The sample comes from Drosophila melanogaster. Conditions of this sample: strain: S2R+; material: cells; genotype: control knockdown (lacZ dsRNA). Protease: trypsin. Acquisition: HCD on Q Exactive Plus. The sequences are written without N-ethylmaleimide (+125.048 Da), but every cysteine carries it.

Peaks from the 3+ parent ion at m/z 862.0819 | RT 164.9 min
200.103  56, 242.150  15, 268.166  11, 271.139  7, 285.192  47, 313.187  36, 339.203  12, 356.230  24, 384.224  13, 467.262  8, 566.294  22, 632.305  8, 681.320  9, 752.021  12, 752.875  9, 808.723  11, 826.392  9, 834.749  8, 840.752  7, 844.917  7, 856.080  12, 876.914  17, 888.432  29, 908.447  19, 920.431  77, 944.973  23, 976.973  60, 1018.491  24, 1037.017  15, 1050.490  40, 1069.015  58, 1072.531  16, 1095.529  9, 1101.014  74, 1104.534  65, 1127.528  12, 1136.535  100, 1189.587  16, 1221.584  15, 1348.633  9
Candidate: AAGLATM[+15.9949]ISTM[+15.9949]RPDIDNIDEYVR
Confidence in the match: 99%
Chemical formula: C108H178N30O39S2; Calculated mass: 2583.2309 Da; Error: -2.7 ppm; Matched intensity: 90%; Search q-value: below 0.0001; Precursor neutral mass: 2583.224 Da; Order not fixed by the main ion series: P13-D16, N17-I18, E20-R23
Explained peaks: 200.10 [b3]; 242.15 [AGL internal]; 285.19 [a4]; 313.19 [b4]; 356.23 [a5]; 384.22 [b5]; 467.26 [b6-H2O]; 566.29 [y4]; 632.31 [b7]; 681.32 [y5]; 752.88 [y12++]; 826.39 [y13++]; 840.75 [parent-CH4SO+++]; 844.92 [y14-CH4SO++]; 856.08 [parent-H2O+++]; 876.91 [y14++]; 888.43 [y15-CH4SO++]; 908.45 [y7]; 920.43 [y15++]; 944.97 [y16-CH4SO++]; 976.97 [y16++]; 1018.49 [y17-CH4SO++]; 1050.49 [y17++]; 1069.02 [y18-CH4SO++]; 1101.01 [y18++]; 1104.53 [y19-CH4SO++]; 1127.53 [y19-H2O++]; 1136.54 [y19++]; 1189.59 [y21-CH4SO++]; 1221.58 [y21++]; 1348.63 [y11]